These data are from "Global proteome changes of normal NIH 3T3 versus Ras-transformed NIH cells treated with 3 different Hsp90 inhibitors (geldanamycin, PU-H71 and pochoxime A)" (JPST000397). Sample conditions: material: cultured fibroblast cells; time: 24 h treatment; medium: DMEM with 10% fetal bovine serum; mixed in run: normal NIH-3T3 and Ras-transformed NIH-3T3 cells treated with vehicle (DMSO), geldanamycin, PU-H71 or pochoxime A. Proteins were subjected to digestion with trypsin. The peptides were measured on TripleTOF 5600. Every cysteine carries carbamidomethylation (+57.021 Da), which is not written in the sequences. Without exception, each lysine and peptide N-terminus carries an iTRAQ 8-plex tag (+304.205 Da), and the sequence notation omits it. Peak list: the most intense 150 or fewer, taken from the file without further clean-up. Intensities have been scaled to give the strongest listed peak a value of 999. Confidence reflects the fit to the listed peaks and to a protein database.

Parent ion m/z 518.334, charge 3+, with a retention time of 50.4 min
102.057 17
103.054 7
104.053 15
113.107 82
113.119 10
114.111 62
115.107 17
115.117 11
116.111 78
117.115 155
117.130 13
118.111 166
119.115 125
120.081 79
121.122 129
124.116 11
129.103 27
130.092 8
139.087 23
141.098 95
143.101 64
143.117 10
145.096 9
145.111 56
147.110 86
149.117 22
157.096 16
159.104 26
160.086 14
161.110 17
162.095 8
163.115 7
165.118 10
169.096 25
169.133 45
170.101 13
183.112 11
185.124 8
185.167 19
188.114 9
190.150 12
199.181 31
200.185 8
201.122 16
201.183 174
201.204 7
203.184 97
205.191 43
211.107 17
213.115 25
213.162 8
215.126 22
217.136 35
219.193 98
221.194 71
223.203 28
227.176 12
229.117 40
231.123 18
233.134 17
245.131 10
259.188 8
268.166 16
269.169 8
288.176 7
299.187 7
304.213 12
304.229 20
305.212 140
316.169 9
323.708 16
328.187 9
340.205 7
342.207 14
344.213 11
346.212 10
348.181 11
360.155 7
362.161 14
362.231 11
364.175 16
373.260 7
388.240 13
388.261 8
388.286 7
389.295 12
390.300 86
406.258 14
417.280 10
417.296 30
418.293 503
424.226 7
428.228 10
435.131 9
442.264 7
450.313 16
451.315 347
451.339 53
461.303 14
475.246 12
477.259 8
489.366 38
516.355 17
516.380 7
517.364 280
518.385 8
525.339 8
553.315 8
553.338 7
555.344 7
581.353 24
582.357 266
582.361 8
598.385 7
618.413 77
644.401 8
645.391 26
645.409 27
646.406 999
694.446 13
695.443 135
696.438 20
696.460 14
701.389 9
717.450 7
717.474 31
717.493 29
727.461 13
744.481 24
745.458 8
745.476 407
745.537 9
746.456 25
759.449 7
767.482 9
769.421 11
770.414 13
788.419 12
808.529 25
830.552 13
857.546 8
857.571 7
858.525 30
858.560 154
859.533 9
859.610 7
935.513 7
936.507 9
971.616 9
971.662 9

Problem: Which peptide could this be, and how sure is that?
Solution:
1. IVEVLLMK (0.99)

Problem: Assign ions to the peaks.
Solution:
| m/z | ion |
|---|---|
| 104.053 | imm M |
| 113.107 | tag reporter |
| 113.119 | tag reporter |
| 114.111 | tag reporter |
| 115.107 | tag reporter |
| 115.117 | tag reporter |
| 116.111 | tag reporter |
| 117.115 | tag reporter |
| 118.111 | tag reporter |
| 119.115 | tag reporter |
| 121.122 | tag reporter |
| 199.181 | int. LL-CO |
| 200.185 | int. LL-CO iso1 |
| 201.122 | int. VE-CO |
| 211.107 | int. VE-H2O |
| 217.136 | int. LM-CO |
| 227.176 | int. LL |
| 229.117 | int. VE |
| 245.131 | int. LM |
| 305.212 | cleaved tag |
| 328.187 | int. VEV |
| 390.300 | a1 |
| 418.293 | b1 |
| 451.315 | y1 |
| 489.366 | a2 |
| 582.357 | y2 |
| 618.413 | a3 |
| 646.406 | b3 |
| 695.443 | y3 |
| 727.461 | b4-H2O |
| 745.476 | b4 |
| 808.529 | y4 |
| 858.560 | b5 |

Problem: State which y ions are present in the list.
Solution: y1, y2, y3 and y4.

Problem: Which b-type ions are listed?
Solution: b1, b3, b4 and b5.

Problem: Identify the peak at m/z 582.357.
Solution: m/z 582.357, ion y2, the last 2 residues (MK), charge 1+.